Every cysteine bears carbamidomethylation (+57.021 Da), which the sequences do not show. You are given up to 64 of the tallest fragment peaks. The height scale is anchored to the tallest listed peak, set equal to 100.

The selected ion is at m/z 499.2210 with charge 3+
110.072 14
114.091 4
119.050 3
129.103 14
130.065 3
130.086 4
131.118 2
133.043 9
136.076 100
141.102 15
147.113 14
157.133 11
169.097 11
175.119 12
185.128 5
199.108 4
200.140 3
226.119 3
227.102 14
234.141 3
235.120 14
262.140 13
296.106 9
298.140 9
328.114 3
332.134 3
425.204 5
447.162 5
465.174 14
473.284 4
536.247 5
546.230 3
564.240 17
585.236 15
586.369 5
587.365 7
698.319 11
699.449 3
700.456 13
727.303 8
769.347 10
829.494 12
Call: HPDDVYALCYDK (confidence 99%)
PTMs: only the fixed ones; Formula: C66H94N16O22S; Explained intensity: 68%; Cleavages seen: 9 of 11
What each peak is:
Imm-Y 136.076
b5 564.240
y4 585.236
b4 465.174
Imm-H 110.072
b2 235.120
y1 147.113
y1-H2O 129.103
y2 262.140
int AL-CO 157.133
y5 698.319
y6 769.347
Imm-C(cam) 133.043
b6 727.303
y3 425.204
int AL 185.128
a5 536.247
b4-H2O 447.162
y1-NH3 130.086
b5-H2O 546.230
b3-H2O 332.134
int PDD 328.114
Looks chimeric with: APEIIAQVR (2+, m/z 498.80): b2 169.097, y1 175.119, b3 298.140, y4 473.284, y5 586.369, y6 699.449

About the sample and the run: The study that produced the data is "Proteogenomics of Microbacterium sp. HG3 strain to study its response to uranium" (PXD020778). Source organism: Microbacterium sp. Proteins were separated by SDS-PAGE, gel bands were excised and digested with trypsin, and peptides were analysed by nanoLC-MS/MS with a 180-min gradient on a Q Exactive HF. Recorded for this sample: strain: HG3. The proteins were cleaved with trypsin. These spectra were measured on Q Exactive HF.